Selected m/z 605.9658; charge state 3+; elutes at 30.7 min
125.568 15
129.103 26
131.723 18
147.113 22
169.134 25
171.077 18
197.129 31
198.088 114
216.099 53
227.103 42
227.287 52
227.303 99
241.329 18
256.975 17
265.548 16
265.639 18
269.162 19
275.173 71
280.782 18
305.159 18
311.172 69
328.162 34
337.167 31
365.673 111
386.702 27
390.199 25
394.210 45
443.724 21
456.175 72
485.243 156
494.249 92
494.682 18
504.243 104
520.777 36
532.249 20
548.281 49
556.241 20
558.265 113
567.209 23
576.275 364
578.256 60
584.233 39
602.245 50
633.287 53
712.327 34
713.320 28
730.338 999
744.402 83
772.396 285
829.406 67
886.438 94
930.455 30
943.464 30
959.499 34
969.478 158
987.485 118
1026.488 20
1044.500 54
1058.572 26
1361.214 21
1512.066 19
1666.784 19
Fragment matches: 129.10: y1-H2O, 147.11: y1, 169.13: internal-PV-CO, 197.13: internal-PV, 198.09: internal-NT-H2O, 216.10: internal-NT, 227.10: internal-PE, 275.17: y3, 311.17: internal-PVN, 328.16: b7-H2O++, 337.17: b7++, 365.67: y7++, 386.70: b8++, 390.20: y4, 443.72: b9++, 456.18: internal-PEND, 485.24: b10-H2O++, 494.25: b10++, 504.24: y5, 548.28: a6, 558.27: b6-H2O, 576.28: b6, 584.23: internal-PENDGA, 633.29: y6, 712.33: y7-H2O, 730.34: y7, 744.40: a8, 772.40: b8, 829.41: y8, 886.44: b9, 930.46: y9, 959.50: a10, 969.48: b10-H2O, 987.49: b10, 1026.49: y10-H2O, 1044.50: y10
Sequence: RSGSSTPVNTVPENDGAK, 99%
Mods: none
Elemental formula: C73H122N24O30
Precursor mass error: -0.2 ppm
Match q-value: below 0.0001
Neutral mass: 1814.876 Da

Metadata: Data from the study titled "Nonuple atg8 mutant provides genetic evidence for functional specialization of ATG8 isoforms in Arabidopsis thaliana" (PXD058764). Taxonomy: Arabidopsis thaliana. Sample conditions: strain: Col-0; material: seedlings, 7-day-old; extract: streptavidin pull-down of biotinylated proteins, on-bead trypsin digest. Proteins were cut into peptides with trypsin. Acquisition details: instrument Orbitrap Exploris 480, fragmentation HCD.